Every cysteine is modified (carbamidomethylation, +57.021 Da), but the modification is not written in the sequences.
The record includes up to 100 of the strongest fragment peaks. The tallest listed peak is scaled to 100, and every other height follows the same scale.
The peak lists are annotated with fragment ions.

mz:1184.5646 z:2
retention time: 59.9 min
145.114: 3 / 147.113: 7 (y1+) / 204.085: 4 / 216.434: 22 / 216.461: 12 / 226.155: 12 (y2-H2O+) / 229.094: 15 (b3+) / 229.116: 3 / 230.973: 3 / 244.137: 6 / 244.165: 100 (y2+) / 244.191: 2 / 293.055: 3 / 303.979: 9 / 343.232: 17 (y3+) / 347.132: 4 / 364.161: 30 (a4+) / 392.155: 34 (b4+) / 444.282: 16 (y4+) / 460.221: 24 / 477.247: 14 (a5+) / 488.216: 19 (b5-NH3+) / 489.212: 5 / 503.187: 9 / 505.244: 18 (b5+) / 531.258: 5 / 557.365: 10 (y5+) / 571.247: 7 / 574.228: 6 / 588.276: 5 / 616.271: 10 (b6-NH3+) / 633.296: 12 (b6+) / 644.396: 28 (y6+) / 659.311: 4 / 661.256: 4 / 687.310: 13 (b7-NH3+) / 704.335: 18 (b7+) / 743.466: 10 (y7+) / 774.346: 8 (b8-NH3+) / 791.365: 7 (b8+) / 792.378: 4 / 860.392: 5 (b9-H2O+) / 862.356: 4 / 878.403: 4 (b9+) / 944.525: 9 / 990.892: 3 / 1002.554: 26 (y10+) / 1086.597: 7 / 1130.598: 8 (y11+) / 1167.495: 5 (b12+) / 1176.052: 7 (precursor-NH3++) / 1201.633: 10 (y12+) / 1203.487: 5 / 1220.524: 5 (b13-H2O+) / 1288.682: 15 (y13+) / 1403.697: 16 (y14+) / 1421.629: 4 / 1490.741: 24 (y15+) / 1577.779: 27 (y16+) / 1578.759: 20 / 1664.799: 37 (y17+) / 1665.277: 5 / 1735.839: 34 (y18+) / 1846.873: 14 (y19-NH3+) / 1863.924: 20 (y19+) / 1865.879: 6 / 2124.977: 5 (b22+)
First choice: GGNYIQASSSDSAQGSDVSLTVPK [99%]
Chemical formula: C98H158N28O40
Monoisotopic mass: 2367.1190 Da
Precursor error: -1.8 ppm
Intensity explained: 76%
Bond coverage: 19 of 23
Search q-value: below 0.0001
Neutral mass: 2367.115 Da
Order taken from the database: G1-N3, G15-D17

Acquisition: The sample comes from Bos taurus. Recorded for this sample: material: testes parenchyma. The digesting enzyme was trypsin. Spectra were acquired by HCD fragmentation; the instrument was Q Exactive.